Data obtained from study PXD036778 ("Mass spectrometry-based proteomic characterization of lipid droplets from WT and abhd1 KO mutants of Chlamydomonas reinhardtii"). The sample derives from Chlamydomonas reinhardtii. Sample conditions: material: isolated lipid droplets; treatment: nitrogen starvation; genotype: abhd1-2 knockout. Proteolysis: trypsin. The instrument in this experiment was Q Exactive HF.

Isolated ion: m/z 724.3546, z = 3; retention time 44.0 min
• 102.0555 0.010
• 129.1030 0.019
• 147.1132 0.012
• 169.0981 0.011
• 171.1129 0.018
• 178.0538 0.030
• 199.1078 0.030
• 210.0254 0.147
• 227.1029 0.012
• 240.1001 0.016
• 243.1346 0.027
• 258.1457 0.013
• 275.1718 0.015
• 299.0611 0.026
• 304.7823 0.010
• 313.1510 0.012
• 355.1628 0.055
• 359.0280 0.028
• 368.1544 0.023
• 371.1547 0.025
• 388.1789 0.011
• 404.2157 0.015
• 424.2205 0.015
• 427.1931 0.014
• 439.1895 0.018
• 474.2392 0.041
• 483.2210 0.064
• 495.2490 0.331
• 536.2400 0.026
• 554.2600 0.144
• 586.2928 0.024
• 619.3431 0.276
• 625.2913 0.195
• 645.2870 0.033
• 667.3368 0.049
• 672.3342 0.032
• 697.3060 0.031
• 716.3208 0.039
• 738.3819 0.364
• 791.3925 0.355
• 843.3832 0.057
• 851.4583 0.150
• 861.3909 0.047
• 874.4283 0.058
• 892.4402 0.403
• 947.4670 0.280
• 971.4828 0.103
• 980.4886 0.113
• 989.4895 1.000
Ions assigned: 989.4895 y(9), 892.4402 y(8), 738.3819 b(7), 791.3925 y(7), 495.2490 y(9)++, 619.3431 y(5), 625.2913 b(6), 851.4583 b(8), 554.2600 b(5), 971.4828 y(9)-H2O, 483.2210 internal PEQQ, 874.4283 y(8)-H2O, 355.1628 internal PEQ, 199.1078 internal PT, 243.1346 internal LE, 536.2400 b(5)-H2O, 371.1547 internal DPTG, 129.1030 y(1)-H2O, 171.1129 internal PT-CO, 404.2157 y(3), 275.1718 y(2), 258.1457 y(2)-NH3, 147.1132 y(1), 227.1029 internal PE, 169.0981 b(2), 102.0555 Imm-E
Sequences that fit: {"APEQQALLESDPTGDSKEQK": "98%"}
Modified residues: none; Calculated monoisotopic mass: 2170.0390 Da; Intensity explained: 77%; Bonds covered: 12 of 19; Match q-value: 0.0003; Protein: PPM-type phosphatase domain-containing protein (CHLRE_04g212300v5, A0A2K3DTX8); Taxon: Chlamydomonas reinhardtii; Observed mass: 2170.042 Da